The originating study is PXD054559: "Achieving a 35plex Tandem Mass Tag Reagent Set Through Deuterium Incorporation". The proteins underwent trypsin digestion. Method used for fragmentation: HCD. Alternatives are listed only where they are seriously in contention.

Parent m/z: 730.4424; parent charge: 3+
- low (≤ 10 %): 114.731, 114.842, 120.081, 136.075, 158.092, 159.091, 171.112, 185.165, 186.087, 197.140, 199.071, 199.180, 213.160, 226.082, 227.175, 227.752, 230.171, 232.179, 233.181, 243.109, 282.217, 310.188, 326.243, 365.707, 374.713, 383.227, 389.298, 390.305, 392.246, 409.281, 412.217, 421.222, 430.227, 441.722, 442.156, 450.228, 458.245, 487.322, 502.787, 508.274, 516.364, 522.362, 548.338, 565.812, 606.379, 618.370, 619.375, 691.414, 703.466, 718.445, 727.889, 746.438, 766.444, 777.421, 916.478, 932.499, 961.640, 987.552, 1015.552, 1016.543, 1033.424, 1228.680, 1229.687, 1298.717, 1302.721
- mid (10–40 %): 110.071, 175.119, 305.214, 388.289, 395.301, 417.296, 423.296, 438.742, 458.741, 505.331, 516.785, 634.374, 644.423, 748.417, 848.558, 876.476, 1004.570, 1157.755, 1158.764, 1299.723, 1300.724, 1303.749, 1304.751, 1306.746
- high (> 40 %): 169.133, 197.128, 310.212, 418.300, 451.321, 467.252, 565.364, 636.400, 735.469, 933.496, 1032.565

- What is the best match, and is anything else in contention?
  - (+304.21)-ISENQGVPVLIVANK(+304.21) | very high

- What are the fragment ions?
  - 451.321: y1
- 565.364: y2
- 636.400: y3
- 735.469: y4
- 848.558: y5
- 961.640: y6
- 1157.755: y8
- 418.300: b1
- 505.331: b2
- 634.374: b3
- 748.417: b4
- 876.476: b5
- 933.496: b6
- 1032.565: b7
- 1228.680: b9
- 548.338: y2-NH3
- 619.375: y3-NH3
- 310.188: y3-NH3++
- 718.445: y4-NH3
- 487.322: b2-H2O
- 916.478: b6-NH3
- 390.305: a1
- 606.379: a3
- 1004.570: a7
- 158.092: int. QG-CO
- 169.133: int. VP-CO
- 171.112: int. VA
- 185.165: int. VL-CO
- 186.087: int. QG
- 197.128: int. VP
- 199.180: int. LI-CO
- 213.160: int. VL
- 227.175: int. LI
- 243.109: int. NQ
- 310.212: int. PVL
- 326.243: int. VLI
- 409.281: int. VPVL
- 423.296: int. PVLI
- 522.362: int. PVLIV
- 305.214: intact tag
- 1158.764: y8 M+1
- 1229.687: b9 M+1

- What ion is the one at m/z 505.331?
  The peak at m/z 505.331 is assigned to b2, which represents the first 2 residues (IS), charge 1+.

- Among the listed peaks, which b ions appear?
  b1, b2, b3, b4, b5, b6, b7 and b9.

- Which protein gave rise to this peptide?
  ADP-ribosylation factor-like protein 4A (ARL4A, P40617), residues 121 to 135.